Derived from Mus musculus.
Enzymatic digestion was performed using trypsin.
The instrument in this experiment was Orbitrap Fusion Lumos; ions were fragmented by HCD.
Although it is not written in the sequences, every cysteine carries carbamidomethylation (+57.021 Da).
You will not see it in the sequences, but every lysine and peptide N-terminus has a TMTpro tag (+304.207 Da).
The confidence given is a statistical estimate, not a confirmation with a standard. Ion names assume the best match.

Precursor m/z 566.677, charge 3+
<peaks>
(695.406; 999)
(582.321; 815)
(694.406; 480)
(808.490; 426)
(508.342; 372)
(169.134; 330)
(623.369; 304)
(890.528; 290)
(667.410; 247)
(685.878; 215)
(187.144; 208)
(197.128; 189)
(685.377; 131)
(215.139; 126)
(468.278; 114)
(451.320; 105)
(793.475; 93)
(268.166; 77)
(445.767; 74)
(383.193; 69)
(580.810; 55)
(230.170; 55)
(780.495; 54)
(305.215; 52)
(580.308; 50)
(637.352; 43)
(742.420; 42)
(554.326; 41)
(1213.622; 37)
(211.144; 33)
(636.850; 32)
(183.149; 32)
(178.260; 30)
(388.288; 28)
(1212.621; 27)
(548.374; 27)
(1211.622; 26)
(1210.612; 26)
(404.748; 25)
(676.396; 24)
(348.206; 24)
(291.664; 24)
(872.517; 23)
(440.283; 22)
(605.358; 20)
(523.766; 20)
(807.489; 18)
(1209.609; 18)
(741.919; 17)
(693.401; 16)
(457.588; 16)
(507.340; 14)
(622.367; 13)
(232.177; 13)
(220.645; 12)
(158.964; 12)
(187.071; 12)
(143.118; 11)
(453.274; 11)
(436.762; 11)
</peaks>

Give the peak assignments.
451.32 [y1] | 508.34 [y2] | 623.37 [y3] | 694.41 [y4] | 793.48 [y5] | 890.53 [y6] | 445.77 [y6 2+] | 468.28 [b1] | 582.32 [b2] | 695.41 [b3] | 808.49 [b4] | 605.36 [y3-H2O] | 676.40 [y4-H2O] | 872.52 [y6-H2O] | 436.76 [y6-H2O 2+] | 440.28 [a1] | 554.33 [a2] | 667.41 [a3] | 780.50 [a4] | 169.13 [internal PV-CO] | 183.15 [internal LP-CO] | 187.07 [internal AD] | 197.13 [internal PV] | 211.14 [internal LP] | 268.17 [internal PVA] | 383.19 [internal PVAD] | 305.22 [whole tag]

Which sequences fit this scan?
YNILPVADGK
P(correct): 0.99

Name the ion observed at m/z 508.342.
Ion: y2. m/z: 508.342. Corresponds to the last 2 residues (GK), charge 1+.

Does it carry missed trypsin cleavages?
Count: 0.

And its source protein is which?
Pregnancy zone protein (Pzp, Q61838), residues 1348 to 1357.